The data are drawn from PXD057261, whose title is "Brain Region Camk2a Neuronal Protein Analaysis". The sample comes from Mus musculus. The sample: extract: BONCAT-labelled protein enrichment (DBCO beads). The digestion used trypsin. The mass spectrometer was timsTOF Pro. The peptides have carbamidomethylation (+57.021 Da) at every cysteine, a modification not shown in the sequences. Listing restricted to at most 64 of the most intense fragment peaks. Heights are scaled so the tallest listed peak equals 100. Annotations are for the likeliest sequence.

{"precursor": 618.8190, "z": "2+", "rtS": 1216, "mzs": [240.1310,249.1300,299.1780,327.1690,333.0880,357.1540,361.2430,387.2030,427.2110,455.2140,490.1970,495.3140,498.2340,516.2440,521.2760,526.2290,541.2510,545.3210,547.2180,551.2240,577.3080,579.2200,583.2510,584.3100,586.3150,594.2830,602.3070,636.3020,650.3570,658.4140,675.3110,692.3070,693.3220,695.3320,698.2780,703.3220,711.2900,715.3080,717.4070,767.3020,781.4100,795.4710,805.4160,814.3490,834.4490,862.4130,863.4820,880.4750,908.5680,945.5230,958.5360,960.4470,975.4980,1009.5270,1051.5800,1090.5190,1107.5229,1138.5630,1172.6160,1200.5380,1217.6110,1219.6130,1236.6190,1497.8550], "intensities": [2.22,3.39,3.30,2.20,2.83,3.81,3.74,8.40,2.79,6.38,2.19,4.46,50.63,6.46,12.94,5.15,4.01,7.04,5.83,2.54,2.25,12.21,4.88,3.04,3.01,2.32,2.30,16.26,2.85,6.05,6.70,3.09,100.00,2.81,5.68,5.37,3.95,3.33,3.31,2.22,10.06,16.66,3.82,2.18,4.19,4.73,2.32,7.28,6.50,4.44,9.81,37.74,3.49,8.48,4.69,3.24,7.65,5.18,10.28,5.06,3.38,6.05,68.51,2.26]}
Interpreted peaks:
ion	m/z
y6	658.41
y7	795.47
y8	958.54
b4	579.22
b5	692.31
b7	862.41
b8	975.50
b9	1090.52
a4	551.22
prec	1236.62
Possible peptides: {"DYYHILGIDK": 0.90}
Modifications: none; Chemical formula: C58H85N13O17; Monoisotopic mass: 1235.6186 Da; Mass error: +3.9 ppm; Intensity explained: 23%; Bonds covered: 7 of 9; Neutral mass: 1235.623 Da; Order not fixed by the main ion series: D1-Y2, L6-G7